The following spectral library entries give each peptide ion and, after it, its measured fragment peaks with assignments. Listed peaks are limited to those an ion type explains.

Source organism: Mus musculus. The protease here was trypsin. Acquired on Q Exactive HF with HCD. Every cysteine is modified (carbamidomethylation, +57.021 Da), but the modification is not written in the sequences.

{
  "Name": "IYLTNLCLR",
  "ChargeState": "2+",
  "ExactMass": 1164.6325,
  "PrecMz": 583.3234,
  "peaks": [[889.49, 999, "y7"], [249.16, 994, "a2"], [776.41, 759, "y6"], [136.08, 718, "imm Y"], [277.15, 504, "b2"], [1052.55, 281, "y8"], [675.36, 259, "y5"], [175.12, 195, "y1"], [448.23, 146, "y3"], [133.04, 113, "imm C(cam)"], [187.14, 112, "int. LT-CO"], [215.14, 102, "int. LT"], [561.32, 92, "y4"], [288.20, 65, "y2"], [871.48, 61, "y7-H2O"], [872.47, 49, "y7-NH3"], [197.13, 49, "int. LT-H2O"], [431.21, 41, "y3-NH3"]]
}
Estimated confidence: confident

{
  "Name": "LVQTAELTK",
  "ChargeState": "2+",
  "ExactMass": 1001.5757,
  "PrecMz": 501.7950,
  "peaks": [[185.17, 999, "a2"], [248.16, 307, "y2"], [213.16, 270, "b2"], [773.41, 238, "y7-NH3"], [129.10, 208, "y1-H2O"], [147.11, 201, "y1"], [662.37, 192, "y6"], [790.44, 150, "y7"], [386.71, 144, "y7-H2O++"], [101.07, 132, "imm Q"], [361.24, 86, "y3"], [561.33, 80, "y5"], [130.09, 77, "y1-NH3"], [230.15, 65, "y2-H2O"], [772.41, 58, "y7-H2O"]]
}
Estimated confidence: confident